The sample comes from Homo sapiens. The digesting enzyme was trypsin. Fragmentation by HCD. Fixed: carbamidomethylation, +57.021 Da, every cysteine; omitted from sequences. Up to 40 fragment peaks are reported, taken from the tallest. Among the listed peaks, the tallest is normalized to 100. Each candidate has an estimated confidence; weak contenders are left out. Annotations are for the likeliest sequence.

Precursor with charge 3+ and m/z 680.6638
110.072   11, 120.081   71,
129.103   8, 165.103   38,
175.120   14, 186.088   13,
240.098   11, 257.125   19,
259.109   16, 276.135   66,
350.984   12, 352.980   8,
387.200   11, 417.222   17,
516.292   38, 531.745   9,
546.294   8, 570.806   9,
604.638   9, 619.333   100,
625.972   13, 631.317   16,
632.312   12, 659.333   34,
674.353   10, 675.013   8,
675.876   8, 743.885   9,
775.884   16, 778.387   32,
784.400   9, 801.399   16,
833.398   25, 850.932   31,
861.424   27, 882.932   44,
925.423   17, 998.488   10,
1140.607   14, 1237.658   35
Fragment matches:
110.072	immonium H
120.081	immonium F
175.120	y1
186.088	internal GQ
259.109	b2-NH3
276.135	b2
417.222	y4
516.292	y5
531.745	y9²⁺
631.317	y6
659.333	precursor-CH4SO³⁺
743.885	y13-CH4SO²⁺
775.884	y13²⁺
778.387	y7
801.399	y14-CH4SO²⁺
833.398	y14²⁺
850.932	y15-CH4SO²⁺
861.424	y8-CH4SO
882.932	y15²⁺
925.423	y8
998.488	y9-CH4SO
Peptide: FQVDKVNFHM(+15.99)FDVGGQR
Probability correct: 0.99
PTMs: oxidation on M10
Chemical formula: C91H134N26O26S
Monoisotopic mass: 2038.9683 Da
Cleavages seen: 10 of 16
Measured neutral mass: 2038.970 Da
Residues the ladder does not order: F1-Q2, K5-F8, G14-Q16